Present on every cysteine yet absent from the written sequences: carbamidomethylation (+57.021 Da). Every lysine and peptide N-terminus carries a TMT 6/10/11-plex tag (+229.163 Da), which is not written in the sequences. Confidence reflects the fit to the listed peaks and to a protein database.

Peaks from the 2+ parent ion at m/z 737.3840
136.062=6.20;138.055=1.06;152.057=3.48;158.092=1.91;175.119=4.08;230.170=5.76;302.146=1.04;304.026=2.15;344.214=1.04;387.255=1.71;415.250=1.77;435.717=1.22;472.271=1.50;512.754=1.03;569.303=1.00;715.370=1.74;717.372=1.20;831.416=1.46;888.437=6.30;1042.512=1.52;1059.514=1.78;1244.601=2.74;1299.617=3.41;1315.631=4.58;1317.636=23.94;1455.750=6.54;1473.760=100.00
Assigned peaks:
* 158.092 = y(1)-NH3
* 175.119 = y(1)
* 230.170 = cleaved tag
* 302.146 = y(3)-NH3
* 344.214 = b(2)
* 387.255 = a(3)
* 415.250 = b(3)
* 472.271 = b(4)
* 569.303 = y(6)-NH3
* 717.372 = b(7)
* 831.416 = b(9)
* 888.437 = b(10)
* 1042.512 = b(12)
* 1059.514 = y(13)
* 1473.760 = precursor
Call: GGAGSGTGGGPGLGSR, 90%
Elemental formula: C56[13C]4H101N20[15N]O22; Calculated mass: 1472.7535 Da; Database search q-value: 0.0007; From protein: Trafficking protein particle complex subunit 14 (TRAPPC14, Q8WVR3); Protein positions: 54-69; Species: Homo sapiens; Residues whose order the peaks leave open: G1-G2, S5-T7, P11-G12, L13-S15

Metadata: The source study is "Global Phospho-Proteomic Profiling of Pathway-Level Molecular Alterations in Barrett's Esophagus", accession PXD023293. The sample derives from Homo sapiens. Sample details: material: esophageal biopsy; multiplexed: Barrett's esophagus, paired adjacent normal and non-Barrett's control biopsies. The digest was prepared with trypsin. The data come from Q Exactive HF-X. The software merged each recognised isotope cluster into one peak at charge 1.